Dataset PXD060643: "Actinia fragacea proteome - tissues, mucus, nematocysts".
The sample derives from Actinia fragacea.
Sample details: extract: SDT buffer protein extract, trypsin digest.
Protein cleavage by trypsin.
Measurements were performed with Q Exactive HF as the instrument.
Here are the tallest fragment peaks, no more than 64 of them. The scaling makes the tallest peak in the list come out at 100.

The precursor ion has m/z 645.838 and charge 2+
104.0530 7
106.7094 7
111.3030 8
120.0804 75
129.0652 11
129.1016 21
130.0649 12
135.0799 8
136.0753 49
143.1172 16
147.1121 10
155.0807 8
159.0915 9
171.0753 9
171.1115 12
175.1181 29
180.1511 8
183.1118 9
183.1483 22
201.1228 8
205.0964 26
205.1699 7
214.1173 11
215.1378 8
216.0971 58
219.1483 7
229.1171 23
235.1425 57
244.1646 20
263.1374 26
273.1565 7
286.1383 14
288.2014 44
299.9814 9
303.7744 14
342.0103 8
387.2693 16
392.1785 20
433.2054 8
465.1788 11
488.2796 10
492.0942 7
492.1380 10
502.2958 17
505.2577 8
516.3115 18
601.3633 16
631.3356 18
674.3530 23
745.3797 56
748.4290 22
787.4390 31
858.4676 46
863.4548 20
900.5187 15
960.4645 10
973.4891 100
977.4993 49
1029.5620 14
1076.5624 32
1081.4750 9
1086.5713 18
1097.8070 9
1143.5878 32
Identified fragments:
120.08 immonium F
175.12 y(1)
205.10 b(2)
286.14 int(GID)
288.20 y(2)
387.27 y(3)
433.21 b(4)
516.31 y(4)
631.34 y(5)
745.38 y(6)
858.47 y(7)
973.49 y(8)
1086.57 y(9)
1143.59 y(10)
Interpretation: FGIDLNDEVIR
Conf.: 0.99
Modified residues: none
Share of listed intensity explained: 38%
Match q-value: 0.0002
Order not fixed by the main ion series: none